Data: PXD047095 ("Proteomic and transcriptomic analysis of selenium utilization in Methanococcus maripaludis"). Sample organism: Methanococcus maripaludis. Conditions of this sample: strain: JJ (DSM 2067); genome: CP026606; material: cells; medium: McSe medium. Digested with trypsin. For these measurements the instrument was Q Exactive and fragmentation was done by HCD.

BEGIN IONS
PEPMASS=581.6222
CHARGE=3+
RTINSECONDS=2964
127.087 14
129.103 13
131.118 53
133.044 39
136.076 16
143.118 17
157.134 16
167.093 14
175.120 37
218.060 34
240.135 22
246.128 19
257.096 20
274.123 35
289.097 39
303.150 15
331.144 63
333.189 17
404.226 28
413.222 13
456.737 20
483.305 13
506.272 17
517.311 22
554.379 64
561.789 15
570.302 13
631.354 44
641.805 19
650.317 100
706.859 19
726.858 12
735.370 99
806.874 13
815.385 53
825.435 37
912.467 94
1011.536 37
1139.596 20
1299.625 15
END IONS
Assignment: IC(+57.02)GIC(+57.02)QVSH(+57.02)NLASAR (strong, 90%)
PTMs: carbamidomethylation on C2, carbamidomethylation on C5 and carbamidomethylation on H9
Calculated mass: 1741.8352 Da
Error: +5.5 ppm
Share of listed intensity explained: 79%
Bond coverage: 13 of 14
Precursor neutral mass: 1741.845 Da
Order not shown by the fragments: S13-A14
Ion assignments:
- y11++, 650.317
- y13++, 735.370
- y8, 912.467
- b3, 331.144
- y14++, 815.385
- y6, 631.354
- int(C(+57.02)Q), 289.097
- imm C(cam), 133.044
- y9, 1011.536
- y7, 825.435
- y1, 175.120
- b2, 274.123
- int(C(+57.02)G), 218.060
- y4, 404.226
- y5, 517.311
- y10, 1139.596
- y8++, 456.737
- a2, 246.128
- y12++, 706.859
- y11-NH3++, 641.805
- y9++, 506.272
- y3, 333.189
- y11, 1299.625
- y10-NH3++, 561.789
- a3, 303.150
- y7++, 413.222
- y14-NH3++, 806.874
- y10++, 570.302
- y13-NH3++, 726.858